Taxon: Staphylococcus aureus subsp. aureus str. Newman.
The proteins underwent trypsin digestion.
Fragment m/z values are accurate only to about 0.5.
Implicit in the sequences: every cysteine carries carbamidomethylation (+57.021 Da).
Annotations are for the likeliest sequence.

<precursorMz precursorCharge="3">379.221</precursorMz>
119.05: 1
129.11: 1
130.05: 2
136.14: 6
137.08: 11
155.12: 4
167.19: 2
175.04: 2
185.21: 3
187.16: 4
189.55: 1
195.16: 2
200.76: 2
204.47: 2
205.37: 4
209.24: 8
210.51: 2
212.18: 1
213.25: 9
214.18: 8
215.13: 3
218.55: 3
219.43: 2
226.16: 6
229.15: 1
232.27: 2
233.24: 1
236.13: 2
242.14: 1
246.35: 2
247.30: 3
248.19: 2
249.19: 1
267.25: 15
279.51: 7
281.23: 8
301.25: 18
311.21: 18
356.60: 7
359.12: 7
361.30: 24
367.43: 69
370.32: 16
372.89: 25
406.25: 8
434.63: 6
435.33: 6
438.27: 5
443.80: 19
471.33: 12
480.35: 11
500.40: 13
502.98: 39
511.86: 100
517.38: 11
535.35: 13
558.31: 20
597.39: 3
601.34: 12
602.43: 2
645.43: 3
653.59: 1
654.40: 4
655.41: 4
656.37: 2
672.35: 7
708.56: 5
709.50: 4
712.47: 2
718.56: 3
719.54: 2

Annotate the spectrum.
155.12 (y1 +K[Label:13C(6)15N(2)]), 311.21 (y3 +GV), 471.33 (y4 +C), 558.31 (y5 +S), 672.35 (y6 +N), 443.80 (y8²⁺ +TL), 511.86 (y9²⁺ +K[Label:13C(6)15N(2)]), 137.08 (y1-H2O), 502.98 (y9-H2O²⁺)

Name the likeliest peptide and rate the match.
IK[Label:13C(6)15N(2)]TLNSCGVK[Label:13C(6)15N(2)] (99%)

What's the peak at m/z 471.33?
m/z 471.33 is identified as y4, representing the last 4 residues (CGVK), charge 1+.

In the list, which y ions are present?
y1, y3, y4, y5, y6, y8 and y9.

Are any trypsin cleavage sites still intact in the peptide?
No, none.